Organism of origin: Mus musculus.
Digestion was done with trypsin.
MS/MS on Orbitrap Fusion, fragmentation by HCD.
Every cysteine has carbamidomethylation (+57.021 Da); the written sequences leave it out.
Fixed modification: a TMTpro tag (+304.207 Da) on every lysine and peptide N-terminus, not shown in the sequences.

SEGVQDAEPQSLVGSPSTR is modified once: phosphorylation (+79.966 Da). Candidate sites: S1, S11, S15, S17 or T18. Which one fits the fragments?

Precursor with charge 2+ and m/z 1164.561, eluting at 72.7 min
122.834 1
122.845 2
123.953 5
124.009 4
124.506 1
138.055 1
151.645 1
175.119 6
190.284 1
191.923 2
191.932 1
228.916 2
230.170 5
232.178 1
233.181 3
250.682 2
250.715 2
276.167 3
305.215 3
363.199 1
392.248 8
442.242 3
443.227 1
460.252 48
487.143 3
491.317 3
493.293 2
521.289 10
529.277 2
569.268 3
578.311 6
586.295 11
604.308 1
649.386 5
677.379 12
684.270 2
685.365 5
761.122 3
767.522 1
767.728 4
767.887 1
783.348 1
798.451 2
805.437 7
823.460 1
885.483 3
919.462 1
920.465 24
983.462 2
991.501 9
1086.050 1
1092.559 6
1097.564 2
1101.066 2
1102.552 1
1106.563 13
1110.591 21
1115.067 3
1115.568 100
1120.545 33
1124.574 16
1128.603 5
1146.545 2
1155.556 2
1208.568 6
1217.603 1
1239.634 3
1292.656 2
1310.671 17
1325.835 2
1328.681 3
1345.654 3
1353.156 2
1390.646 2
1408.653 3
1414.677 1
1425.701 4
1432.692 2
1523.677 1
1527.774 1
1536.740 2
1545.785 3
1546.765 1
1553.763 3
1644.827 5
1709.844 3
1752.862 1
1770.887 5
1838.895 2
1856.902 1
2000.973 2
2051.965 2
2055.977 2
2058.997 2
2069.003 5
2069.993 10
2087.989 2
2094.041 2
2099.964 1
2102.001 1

S15 is the modified position, so the peptide reads SEGVQDAEPQSLVGS(ph)PSTR. Checked against y3 at 363.199 and y4 at 460.252: S15 fits, no fit for S17. Ion evidence (y2 at 276.167, y3 at 363.199 and y4 at 460.252) fits S15, not T18. On the basis of b11 at 1432.692, b12 at 1545.785 and b13 at 1644.827, the site that fits is S15, not S11.

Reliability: 99%
Matched peaks:
175.119  y1
276.167  y2
305.215  whole tag
363.199  y3
392.248  b1
442.242  y4-H2O
443.227  y4-NH3
460.252  y4
493.293  a2
521.289  b2
529.277  y5-H3PO4
578.311  b3
586.295  y6-H3PO4
649.386  a4
677.379  b4
684.270  y6
685.365  y7-H3PO4
783.348  y7
798.451  y8-H3PO4
805.437  b5
885.483  y9-H3PO4
920.465  b6
983.462  y9
991.501  b7
1110.591  y11-H3PO4
1115.568  precursor-H3PO4²⁺
1120.545  b8
1155.556  precursor-H2O²⁺
1208.568  y11
1217.603  b9
1239.634  y12-H3PO4
1310.671  y13-H3PO4
1345.654  b10
1390.646  y13-H2O
1408.653  y13
1414.677  b11-H2O
1425.701  y14-H3PO4
1432.692  b11
1523.677  y14
1527.774  b12-H2O
1545.785  b12
1553.763  y15-H3PO4
1644.827  b13
1709.844  y17-H3PO4
1770.887  b15-H3PO4
1838.895  y18-H3PO4